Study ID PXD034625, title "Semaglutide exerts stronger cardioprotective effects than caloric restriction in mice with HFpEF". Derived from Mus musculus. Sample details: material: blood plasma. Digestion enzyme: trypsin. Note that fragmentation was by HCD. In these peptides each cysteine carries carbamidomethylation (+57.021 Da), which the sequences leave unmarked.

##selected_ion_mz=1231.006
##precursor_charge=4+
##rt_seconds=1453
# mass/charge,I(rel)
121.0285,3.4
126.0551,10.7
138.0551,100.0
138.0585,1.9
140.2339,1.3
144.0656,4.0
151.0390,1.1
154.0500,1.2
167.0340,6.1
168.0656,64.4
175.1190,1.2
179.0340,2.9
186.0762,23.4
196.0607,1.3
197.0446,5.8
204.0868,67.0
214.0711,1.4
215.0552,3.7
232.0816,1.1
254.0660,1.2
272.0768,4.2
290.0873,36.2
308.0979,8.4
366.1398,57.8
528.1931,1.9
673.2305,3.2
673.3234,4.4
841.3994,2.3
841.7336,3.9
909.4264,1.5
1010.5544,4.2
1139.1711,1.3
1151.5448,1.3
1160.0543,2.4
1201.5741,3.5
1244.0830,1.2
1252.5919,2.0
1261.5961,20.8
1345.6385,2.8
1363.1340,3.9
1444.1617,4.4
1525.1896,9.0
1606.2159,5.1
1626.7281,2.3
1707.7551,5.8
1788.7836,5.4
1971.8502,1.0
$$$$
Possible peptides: unidentified